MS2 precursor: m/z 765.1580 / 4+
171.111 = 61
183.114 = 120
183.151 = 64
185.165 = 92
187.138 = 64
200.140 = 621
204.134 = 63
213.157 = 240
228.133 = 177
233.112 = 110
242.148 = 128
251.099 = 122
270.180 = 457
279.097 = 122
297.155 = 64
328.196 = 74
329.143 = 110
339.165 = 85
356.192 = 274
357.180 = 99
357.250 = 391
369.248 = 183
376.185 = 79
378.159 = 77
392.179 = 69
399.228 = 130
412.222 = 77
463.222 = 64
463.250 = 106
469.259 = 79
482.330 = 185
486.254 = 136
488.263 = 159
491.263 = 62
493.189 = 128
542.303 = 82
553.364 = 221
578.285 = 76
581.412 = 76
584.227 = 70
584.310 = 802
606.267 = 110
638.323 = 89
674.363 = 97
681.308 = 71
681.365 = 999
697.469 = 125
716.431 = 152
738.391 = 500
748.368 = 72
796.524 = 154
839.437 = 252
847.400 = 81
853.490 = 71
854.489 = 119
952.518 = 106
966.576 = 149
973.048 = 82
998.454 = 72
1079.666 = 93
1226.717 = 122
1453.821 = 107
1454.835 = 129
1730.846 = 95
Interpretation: VIGVLVADLSLTDMHVVDVELTGPPGPTGR
Conf.: very likely, 90%
PTMs: none
Formula: C135H225N35O43S
Theoretical neutral mass: 3056.6216 Da
Share of listed intensity explained: 38%
Bonds covered: 9 of 29
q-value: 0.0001
Precursor neutral mass: 3056.603 Da
Matched peaks: {"a2": 185.17, "b2": 213.16, "b3": 270.18, "b4": 369.25, "y5-H2O": 469.26, "b5": 482.33, "y6": 584.31, "y7": 681.37, "y8": 738.39, "y9": 839.44, "y10": 952.52}

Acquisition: The sample analysed here came from Rattus norvegicus. Sample conditions: strain: Sprague-Dawley; material: liver tissue. For digestion, trypsin was used. Measured on impact II.